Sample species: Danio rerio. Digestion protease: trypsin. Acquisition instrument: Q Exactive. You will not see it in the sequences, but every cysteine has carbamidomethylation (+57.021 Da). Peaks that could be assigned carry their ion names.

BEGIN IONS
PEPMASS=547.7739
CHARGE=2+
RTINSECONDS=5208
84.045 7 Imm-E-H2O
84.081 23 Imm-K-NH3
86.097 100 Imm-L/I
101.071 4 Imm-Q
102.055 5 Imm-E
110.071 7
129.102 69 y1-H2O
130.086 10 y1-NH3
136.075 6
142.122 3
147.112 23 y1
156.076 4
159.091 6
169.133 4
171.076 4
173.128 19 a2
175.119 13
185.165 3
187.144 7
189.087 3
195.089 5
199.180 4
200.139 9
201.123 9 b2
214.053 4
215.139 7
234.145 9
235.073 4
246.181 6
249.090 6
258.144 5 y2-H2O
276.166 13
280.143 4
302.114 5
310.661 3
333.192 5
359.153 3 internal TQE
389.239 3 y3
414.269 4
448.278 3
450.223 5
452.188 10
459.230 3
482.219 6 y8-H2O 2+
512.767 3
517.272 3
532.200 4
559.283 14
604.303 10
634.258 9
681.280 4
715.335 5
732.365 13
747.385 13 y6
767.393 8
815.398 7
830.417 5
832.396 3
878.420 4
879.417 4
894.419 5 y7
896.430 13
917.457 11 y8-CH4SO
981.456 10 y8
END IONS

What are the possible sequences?
ISM[+15.9949]TQELEK (0.99)

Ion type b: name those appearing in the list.
b2.

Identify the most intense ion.
Ion: Imm-L/I. m/z: 86.097. Corresponds to the immonium ion of leucine or isoleucine.

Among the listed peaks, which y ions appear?
y1, y3, y6, y7 and y8.

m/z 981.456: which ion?
The peak at m/z 981.456 is y8: the last 8 residues (SMTQELEK), charge 1+.